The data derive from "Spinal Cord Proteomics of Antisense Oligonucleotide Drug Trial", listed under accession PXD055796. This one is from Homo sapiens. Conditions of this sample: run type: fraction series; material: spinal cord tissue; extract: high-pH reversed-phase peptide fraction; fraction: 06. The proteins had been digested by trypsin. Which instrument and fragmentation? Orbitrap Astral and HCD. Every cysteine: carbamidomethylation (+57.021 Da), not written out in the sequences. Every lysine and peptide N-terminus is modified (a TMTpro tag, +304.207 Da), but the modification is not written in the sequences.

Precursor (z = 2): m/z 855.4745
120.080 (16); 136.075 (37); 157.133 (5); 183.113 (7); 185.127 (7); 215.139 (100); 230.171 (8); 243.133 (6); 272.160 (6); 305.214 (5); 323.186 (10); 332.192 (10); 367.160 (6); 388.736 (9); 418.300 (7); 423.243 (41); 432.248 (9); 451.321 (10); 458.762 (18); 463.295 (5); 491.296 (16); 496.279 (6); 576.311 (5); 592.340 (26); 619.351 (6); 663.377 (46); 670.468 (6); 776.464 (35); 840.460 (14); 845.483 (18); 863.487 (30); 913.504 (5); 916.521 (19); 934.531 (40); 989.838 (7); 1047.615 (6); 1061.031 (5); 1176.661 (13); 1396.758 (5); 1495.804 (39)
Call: WTAISALEYGVPV, probability 0.99
Modified residues: only the fixed ones
Matched intensity: 69%
Species: Homo sapiens
Termini: one end was not made by the enzyme
Stretches of unproven order: Y9-G10, P12-V13
Fragment matches: y2 = 215.14; b3 = 663.38; b6 = 934.53; b11 = 1495.80; immonium Y = 136.08; b4 = 776.46; b5 = 863.49; b2 = 592.34; b6-H2O = 916.52; b5-H2O = 845.48; b1 = 491.30; b8 = 1176.66; int AI = 185.13; b7 = 1047.62; int LE = 243.13; int AIS = 272.16; cleaved tag = 305.21; a1 = 463.30; b10 = 1396.76; int AI-CO = 157.13